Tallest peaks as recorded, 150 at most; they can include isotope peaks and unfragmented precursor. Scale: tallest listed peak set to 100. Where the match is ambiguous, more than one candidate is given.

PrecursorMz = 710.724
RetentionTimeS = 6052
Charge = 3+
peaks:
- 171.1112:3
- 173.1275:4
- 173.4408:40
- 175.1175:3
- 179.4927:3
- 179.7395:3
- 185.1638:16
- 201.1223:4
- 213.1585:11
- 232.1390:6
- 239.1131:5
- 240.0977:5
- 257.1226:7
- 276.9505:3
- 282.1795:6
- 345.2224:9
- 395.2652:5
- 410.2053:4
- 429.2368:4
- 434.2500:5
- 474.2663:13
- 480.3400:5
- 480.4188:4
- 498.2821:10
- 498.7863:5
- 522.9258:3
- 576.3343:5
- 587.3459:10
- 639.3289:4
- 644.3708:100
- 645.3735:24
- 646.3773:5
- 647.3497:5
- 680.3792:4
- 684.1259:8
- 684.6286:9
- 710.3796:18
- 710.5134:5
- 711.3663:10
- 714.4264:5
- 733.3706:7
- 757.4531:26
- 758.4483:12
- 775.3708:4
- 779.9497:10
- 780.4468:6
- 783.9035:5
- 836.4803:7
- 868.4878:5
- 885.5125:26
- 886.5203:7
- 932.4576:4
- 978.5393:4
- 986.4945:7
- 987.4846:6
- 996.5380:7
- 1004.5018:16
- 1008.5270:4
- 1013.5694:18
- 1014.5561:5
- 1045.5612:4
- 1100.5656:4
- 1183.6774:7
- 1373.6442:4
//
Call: LVSIYNEQGIQQIGLELGR
ID confidence: confident
Calculated monoisotopic mass: 2129.1481 Da; Species: Homo sapiens
Matched peaks: 171.11 is internal-GI, 173.13 is internal-SI-CO, 175.12 is y1, 185.16 is a2, 201.12 is internal-SI, 213.16 is b2, 232.14 is y2, 257.12 is internal-QQ, 282.18 is b3-H2O, 345.22 is y3, 395.27 is b4-H2O, 434.25 is y8-H2O^2, 474.27 is y4, 498.28 is y9-H2O^2, 498.79 is y9-H2O^2 iso1, 576.33 is b5, 587.35 is y5, 644.37 is y6, 645.37 is y6 iso1, 646.38 is y6 iso2, 757.45 is y7, 868.49 is y8-NH3, 885.51 is y8, 886.52 is y8 iso1, 986.49 is b9-H2O, 987.48 is b9-NH3, 996.54 is y9-NH3, 1004.50 is b9, 1013.57 is y9, 1100.57 is b10-NH3, 1183.68 is y11

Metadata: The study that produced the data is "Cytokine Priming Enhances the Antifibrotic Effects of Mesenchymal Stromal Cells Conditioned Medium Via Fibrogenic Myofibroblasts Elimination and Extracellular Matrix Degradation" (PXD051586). The sample derives from Homo sapiens. Conditions of this sample: strain: adipose-derived mesenchymal stromal cells; material: conditioned medium; treatment: none (resting); extract: proteins retained on 3 kDa filter. Protease: trypsin. Instrument of acquisition: Orbitrap Fusion.